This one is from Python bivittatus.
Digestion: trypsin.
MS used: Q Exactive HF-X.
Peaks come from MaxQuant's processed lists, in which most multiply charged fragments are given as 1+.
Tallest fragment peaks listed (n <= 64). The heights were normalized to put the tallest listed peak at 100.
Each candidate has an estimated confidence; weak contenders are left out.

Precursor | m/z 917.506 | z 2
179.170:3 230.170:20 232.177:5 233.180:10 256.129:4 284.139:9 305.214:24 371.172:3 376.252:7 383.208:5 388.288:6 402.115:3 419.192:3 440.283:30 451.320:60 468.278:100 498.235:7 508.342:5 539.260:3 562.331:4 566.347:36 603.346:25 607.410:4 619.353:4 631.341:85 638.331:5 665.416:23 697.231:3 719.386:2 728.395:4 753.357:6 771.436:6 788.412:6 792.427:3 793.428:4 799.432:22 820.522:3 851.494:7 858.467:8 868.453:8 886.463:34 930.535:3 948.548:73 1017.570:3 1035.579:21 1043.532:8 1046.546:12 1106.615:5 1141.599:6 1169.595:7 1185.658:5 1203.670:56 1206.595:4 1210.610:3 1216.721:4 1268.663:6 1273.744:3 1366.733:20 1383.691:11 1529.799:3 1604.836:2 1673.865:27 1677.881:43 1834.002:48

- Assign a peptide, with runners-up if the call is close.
  #1 (tmtpro)-YYPASPWVDK(tmtpro)	99%

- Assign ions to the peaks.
  256.129 internal PAS | 284.139 internal PW | 305.214 tag ion | 371.172 internal SPW | 383.208 internal PWV | 419.192 internal YPAS | 440.283 a1 | 451.320 y1 | 468.278 b1 | 498.235 internal PWVD | 539.260 internal PASPW | 566.347 y2 | 603.346 a2 | 631.341 b2 | 638.331 internal PASPWV | 665.416 y3 | 728.395 b3 | 771.436 a4 | 799.432 b4 | 851.494 y4 | 858.467 a5 | 868.453 b5-H2O | 886.463 b5 | 930.535 y5-H2O | 948.548 y5 | 1017.570 y6-H2O | 1035.579 y6 | 1106.615 y7 | 1141.599 a7 | 1169.595 b7 | 1185.658 y8-H2O | 1203.670 y8 | 1268.663 b8 | 1366.733 y9 | 1383.691 b9 | 1834.002 p

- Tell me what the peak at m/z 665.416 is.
  m/z: 665.416 | Ion: y3 | Description: the last 3 residues (VDK), charge 1+